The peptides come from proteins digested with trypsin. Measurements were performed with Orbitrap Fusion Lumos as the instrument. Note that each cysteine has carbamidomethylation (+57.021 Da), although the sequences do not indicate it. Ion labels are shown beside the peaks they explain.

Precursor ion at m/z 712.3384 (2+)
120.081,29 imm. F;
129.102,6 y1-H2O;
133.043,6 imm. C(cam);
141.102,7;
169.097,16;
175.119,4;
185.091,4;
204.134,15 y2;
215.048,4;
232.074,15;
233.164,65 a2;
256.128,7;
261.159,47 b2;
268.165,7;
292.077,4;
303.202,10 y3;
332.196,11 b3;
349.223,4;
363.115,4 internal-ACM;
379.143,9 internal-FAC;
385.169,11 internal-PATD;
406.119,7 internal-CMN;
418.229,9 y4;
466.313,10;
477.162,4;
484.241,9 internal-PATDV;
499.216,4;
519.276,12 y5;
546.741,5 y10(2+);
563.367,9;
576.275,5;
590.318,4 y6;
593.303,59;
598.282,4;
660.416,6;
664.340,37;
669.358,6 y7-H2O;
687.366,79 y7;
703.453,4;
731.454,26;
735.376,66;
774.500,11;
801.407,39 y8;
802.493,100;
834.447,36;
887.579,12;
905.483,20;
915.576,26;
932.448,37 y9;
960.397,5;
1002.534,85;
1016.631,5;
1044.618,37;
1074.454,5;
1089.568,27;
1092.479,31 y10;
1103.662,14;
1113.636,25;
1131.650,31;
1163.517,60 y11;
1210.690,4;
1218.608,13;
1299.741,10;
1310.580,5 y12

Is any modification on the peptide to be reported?
No, there is none to report.

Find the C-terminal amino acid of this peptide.
Lysine [K].

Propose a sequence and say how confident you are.
LFACMNPATDVGK (secure, 99%)

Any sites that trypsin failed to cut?
No.

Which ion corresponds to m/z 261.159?
The m/z 261.159 peak is b2, meaning the first 2 residues (LF), charge 1+.

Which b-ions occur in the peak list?
b2 and b3.

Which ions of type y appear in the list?
y2, y3, y4, y5, y6, y7, y8, y9, y10, y11 and y12.